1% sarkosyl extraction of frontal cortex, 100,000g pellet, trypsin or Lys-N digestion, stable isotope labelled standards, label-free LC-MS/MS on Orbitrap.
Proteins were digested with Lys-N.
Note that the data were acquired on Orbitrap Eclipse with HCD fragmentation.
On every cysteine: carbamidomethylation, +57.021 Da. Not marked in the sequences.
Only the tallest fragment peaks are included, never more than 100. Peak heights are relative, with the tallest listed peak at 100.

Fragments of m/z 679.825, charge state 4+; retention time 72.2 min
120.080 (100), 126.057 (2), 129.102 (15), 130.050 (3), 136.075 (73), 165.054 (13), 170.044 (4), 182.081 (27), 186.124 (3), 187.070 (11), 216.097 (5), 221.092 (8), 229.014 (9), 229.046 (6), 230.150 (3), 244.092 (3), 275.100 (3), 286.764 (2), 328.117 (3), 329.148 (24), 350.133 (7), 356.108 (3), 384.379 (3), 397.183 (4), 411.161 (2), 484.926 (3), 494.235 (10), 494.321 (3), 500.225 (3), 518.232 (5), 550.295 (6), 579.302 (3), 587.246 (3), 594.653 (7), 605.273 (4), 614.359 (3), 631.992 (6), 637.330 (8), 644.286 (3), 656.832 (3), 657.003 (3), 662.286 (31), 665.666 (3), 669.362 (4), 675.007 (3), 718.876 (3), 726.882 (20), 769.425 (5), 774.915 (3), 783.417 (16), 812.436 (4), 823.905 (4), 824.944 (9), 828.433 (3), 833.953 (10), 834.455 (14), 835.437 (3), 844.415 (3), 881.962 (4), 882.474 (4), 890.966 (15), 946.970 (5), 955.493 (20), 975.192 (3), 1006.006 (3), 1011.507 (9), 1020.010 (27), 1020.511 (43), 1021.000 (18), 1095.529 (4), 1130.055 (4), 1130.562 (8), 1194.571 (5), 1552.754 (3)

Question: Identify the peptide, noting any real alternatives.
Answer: KTKPIWTRNPDDITNEEYGEFY - confident

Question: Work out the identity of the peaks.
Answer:
120.080: Imm-F
136.075: Imm-Y
1020.511: b17(2+) iso1
1020.010: b17(2+)
182.081: y1
329.148: y2
955.493: b16(2+)
726.882: b12(2+)
783.417: b13(2+)
890.966: b15(2+)
834.455: b14(2+) iso1
187.070: internal GE
833.953: b14(2+)
1011.507: b17-NH3(2+)
824.944: b14-H2O(2+)
221.092: internal YG
1130.562: b19(2+) iso1
637.330: b16(3+)
350.133: internal EYG
1194.571: b20(2+)
946.970: b16-NH3(2+)
216.097: internal TN
1130.055: b19(2+)
881.962: b15-H2O(2+)
669.362: b11(2+)
774.915: b13-NH3(2+)
484.926: b12(3+)
230.150: b2
244.092: internal NE

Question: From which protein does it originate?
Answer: Heat shock protein HSP 90-alpha (HSP90AA1, P07900), residues 292 to 313.

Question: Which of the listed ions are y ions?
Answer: y1 and y2.

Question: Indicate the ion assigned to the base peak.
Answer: The peak at m/z 120.080 comes from Imm-F, that is, the immonium ion of phenylalanine.

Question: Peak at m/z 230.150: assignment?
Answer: The ion at m/z 230.150 is b2, corresponding to the first 2 residues (KT), charge 1+.